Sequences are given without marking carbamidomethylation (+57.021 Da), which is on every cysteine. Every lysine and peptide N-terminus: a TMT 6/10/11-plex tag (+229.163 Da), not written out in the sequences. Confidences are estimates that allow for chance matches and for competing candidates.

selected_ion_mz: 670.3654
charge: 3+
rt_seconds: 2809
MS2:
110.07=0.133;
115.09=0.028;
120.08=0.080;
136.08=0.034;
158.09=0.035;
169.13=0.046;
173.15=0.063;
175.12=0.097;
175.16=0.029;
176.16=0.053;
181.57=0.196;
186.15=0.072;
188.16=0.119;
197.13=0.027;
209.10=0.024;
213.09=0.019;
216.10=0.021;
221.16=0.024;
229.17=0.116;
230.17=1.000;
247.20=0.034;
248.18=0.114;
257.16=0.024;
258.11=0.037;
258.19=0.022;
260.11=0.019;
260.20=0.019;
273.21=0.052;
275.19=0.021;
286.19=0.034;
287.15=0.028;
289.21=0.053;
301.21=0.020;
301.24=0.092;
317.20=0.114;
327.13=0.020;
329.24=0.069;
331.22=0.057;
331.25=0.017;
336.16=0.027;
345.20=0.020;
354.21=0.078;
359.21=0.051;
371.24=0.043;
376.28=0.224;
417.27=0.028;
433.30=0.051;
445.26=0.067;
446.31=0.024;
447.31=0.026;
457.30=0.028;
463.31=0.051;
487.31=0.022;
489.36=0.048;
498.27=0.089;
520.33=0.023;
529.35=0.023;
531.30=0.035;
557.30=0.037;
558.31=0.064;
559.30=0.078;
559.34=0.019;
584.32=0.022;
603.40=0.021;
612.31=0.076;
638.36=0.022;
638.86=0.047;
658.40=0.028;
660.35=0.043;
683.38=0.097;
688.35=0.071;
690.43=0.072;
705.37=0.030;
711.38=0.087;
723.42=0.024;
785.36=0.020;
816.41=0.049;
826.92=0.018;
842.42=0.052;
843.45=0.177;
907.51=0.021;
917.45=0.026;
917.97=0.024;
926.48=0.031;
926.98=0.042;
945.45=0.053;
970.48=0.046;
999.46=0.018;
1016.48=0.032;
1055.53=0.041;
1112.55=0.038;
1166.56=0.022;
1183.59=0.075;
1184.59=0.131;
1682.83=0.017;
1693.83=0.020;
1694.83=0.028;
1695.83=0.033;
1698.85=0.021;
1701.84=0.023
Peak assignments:
376.28	y1
489.36	y2
603.40	y3
690.43	y4
317.20	b1
445.26	b2
559.30	b3
688.35	b4
816.41	b5
945.45	b6
1016.48	b7
999.46	b7-17
289.21	a1
417.27	a2
660.35	a4
917.45	a6
120.08	imm. F
230.17	tag ion
Putative peptide: SQNEQEAFRSNLK
Est. probability: 99%
Molecular formula: C80[13C]8H143N23[15N]2O28
Calculated mass: 2008.0743 Da
Mass error: +0.0 ppm
Matched intensity: 35%
Bonds covered: 11 of 12
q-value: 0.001
Order not shown by the fragments: F8-R9

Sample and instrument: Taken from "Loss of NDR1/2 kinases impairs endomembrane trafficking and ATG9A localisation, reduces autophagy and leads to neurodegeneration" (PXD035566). Species: Mus musculus. Sample details: strain: C57BL/6J background; material: hippocampus; time: postnatal day 20; extract: total proteome (phospho-enrichment flow-through), high-pH reversed-phase fraction; tmt mix: 5 control and 5 Ndr1/2 double knockout hippocampi; fraction: high-pH fraction 4. Digestion enzyme: trypsin. Precursors were fragmented using HCD; instrument: Orbitrap Eclipse.